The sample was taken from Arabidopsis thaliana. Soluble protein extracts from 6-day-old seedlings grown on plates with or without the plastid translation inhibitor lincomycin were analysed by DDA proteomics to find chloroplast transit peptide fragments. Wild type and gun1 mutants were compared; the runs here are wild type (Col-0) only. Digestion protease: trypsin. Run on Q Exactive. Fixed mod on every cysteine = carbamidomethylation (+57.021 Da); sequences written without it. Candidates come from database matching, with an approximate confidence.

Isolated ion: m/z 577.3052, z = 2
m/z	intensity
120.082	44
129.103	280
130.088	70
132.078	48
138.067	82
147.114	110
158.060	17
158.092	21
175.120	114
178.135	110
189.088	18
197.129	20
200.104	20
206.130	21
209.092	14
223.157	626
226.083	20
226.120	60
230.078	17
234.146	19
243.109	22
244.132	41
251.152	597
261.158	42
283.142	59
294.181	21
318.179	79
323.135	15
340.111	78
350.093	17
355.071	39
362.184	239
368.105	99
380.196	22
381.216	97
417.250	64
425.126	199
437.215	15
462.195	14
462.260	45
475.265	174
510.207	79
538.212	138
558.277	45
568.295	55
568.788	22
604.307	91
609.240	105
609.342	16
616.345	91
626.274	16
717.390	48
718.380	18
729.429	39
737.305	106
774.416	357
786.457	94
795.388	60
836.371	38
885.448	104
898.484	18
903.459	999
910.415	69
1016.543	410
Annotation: 175.120: y1 +R, 475.265: y5, 604.307: y6 +E, 717.390: y7 +L, 774.416: y8 +G, 903.459: y9 +E, 1016.543: y10 +L, 251.152: b2 +HL, 380.196: b3 +E, 437.215: b4 +G, 158.092: y1-NH3, 885.448: y9-H2O, 362.184: b3-H2O, 223.157: a2, 568.295: prec-H2O^2, 568.788: prec-NH3^2, 200.104: int GAA, 226.120: int AAT-H2O, 244.132: int AAT
Proposed peptide: HLEGLEGAATR, very strong, 99%
PTMs: none | Theoretical neutral mass: 1152.5887 Da | Share of listed intensity explained: 60% | Backbone bonds with an ion: 7 of 10 | Order not fixed by the main ion series: G7-T10